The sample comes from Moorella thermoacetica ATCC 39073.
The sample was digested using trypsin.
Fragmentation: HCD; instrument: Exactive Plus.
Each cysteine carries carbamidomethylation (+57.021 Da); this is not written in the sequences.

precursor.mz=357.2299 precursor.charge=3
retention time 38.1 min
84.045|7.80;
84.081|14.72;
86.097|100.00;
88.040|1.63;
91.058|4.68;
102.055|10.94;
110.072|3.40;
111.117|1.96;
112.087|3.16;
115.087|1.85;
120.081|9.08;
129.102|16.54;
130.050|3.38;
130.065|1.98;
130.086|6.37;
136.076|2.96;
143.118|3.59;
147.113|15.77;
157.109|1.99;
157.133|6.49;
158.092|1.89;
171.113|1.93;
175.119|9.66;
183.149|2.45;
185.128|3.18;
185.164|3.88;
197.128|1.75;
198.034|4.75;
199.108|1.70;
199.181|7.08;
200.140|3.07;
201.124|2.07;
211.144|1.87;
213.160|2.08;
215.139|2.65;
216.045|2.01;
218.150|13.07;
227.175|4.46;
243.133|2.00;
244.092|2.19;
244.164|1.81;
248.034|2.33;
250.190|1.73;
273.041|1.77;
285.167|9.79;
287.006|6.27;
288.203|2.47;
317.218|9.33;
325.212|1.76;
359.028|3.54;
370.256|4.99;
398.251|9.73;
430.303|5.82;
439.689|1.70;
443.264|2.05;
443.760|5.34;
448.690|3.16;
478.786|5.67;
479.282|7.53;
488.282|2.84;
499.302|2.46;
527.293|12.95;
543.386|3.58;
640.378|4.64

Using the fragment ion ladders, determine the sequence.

Since the precursor at m/z 357.2299 has charge 3+, its neutral mass is 1068.668 Da.

y series, reading in from the C-terminus, initial value water plus a proton (19.018):
y1 147.113: +128.095 = K
y2 218.150: +71.037 = A
y3 317.218: +99.068 = V
y4 430.303: +113.085 = L/I
y5 543.386: +113.083 = L/I
Taking the last y ion from MH+ leaves 526.29 = an open gap

b ions, from the N-terminus, starting at a proton (1.007):
b2 285.167: +284.160 = a gap that may be Q + R (this step gives no order)
b3 398.251: +113.084 = L/I
b4 527.293: +129.042 = E
b5 640.378: +113.085 = L/I

Together the steps give (284.160 Da)LELLVAK, with each open stretch written as its mass. Leu and Ile weigh the same, so both are written L.

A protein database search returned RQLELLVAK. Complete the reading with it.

RQ weighs 284.160, for the gap of 284.160.
Whole peptide: calculated 1068.666 Da, measured 1068.668.

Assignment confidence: very strong
What each peak is: {"Imm-L/I": 86.097, "y1-H2O": 129.102, "y1": 147.113, "Imm-K-NH3": 84.081, "y2": 218.150, "b4": 527.293, "Imm-E": 102.055, "b2": 285.167, "b3": 398.251, "y3": 317.218, "Imm-E-H2O": 84.045, "internal-LL-CO": 199.181, "y1-NH3": 130.086, "y4": 430.303, "a3": 370.256, "b5": 640.378, "internal-LL": 227.175, "internal-LV-CO": 185.164, "internal-VA-CO": 143.118, "y5": 543.386, "Imm-R-NH3": 112.087, "y2-H2O": 200.140, "internal-LE-CO": 215.139, "a4": 499.302, "internal-LV": 213.160, "y2-NH3": 201.124, "internal-LE": 243.133, "internal-VA": 171.113}